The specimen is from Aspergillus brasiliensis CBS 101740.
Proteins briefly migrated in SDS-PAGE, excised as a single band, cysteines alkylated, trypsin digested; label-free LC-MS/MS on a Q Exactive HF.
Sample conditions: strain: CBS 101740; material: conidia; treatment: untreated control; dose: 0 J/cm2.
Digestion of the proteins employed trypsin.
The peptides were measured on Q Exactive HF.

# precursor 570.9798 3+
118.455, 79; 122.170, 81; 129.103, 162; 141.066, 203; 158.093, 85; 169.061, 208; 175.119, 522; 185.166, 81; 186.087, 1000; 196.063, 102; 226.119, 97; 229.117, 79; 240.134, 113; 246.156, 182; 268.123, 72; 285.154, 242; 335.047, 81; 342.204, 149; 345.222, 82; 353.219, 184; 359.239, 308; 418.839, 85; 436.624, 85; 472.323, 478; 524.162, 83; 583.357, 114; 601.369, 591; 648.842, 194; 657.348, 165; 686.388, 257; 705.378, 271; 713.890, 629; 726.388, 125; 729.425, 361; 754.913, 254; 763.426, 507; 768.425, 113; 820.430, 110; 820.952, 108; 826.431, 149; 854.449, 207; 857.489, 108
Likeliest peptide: ANVIRDGQQQEILAR
Probability correct: 99%
Modified residues: none | Matched intensity: 70% | Bond coverage: 11 of 14 | Protein: Plasma membrane ATPase (ASPBRDRAFT_131155, A0A1L9UCL1) | Location: 202-216 | Stretches of unproven order: A1-N2, R5-G7
Annotated peaks:
m/z 158.093: a2+
m/z 169.061: b2-NH3+
m/z 175.119: y1+
m/z 186.087: b2+
m/z 246.156: y2+
m/z 285.154: b3+
m/z 359.239: y3+
m/z 472.323: y4+
m/z 583.357: y5-H2O+
m/z 601.369: y5+
m/z 657.348: y11++
m/z 705.378: y12-NH3++
m/z 713.890: y12++
m/z 726.388: b7+
m/z 729.425: y6+
m/z 754.913: y13-NH3++
m/z 763.426: y13++
m/z 854.449: b8+
m/z 857.489: y7+